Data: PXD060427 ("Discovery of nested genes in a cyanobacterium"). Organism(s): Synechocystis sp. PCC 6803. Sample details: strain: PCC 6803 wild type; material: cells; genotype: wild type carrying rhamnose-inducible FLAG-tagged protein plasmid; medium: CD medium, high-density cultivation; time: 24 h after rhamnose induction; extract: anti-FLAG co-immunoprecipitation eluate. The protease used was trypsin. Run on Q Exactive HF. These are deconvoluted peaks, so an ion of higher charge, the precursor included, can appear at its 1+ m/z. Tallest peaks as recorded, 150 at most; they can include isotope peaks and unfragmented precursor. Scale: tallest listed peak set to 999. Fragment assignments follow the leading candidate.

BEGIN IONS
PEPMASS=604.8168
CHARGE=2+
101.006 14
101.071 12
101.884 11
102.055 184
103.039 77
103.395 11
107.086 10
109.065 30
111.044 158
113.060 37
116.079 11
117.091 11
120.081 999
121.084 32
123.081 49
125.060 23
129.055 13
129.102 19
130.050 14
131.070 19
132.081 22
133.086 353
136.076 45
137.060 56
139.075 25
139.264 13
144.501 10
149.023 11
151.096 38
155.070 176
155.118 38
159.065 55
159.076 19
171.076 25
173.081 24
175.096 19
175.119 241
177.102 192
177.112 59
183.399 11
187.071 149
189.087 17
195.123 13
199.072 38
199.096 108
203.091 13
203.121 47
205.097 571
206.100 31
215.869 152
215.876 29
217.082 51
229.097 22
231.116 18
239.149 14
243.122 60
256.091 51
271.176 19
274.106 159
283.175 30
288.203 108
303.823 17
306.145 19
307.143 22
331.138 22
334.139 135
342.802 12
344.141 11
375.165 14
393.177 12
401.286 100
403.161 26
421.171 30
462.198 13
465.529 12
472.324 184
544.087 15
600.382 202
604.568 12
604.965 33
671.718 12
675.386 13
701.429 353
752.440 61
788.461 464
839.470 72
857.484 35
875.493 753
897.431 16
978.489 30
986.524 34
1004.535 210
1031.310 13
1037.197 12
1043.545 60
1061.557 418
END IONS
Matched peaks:
ion	m/z
y1 +R	175.119
y2 +I	288.203
y3 +L	401.286
y4 +A	472.324
y5 +Q	600.382
y6 +T	701.429
y7 +S	788.461
y8 +S	875.493
y9 +E	1004.535
y10 +G	1061.557
b2 +FG	205.097
b3 +E	334.139
b4 +S	421.171
y2-NH3	271.176
y8-H2O	857.484
y9-H2O	986.524
y10-H2O	1043.545
b4-H2O	403.161
a2	177.102
a3	306.145
a4	393.177
internal GE-CO	159.076
internal ST-H2O	171.076
internal GE	187.071
internal ST	189.087
internal ES-H2O	199.072
internal ES	217.082
imm(Q)	101.071
imm(E)	102.055
imm(F)	120.081
imm(F) iso1	121.084
b2 iso1	206.100
Hits:
* FGESSTQALIR (firm, 99%)
PTMs: none | Molecular formula: C52H85N15O18 | Calculated mass: 1207.6197 Da | Precursor mass error: -0.5 ppm | Intensity explained: 69% | Backbone bonds with an ion: 10 of 10 | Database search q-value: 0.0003 | Protein's organism: Synechocystis sp. | Observed mass: 1207.619 Da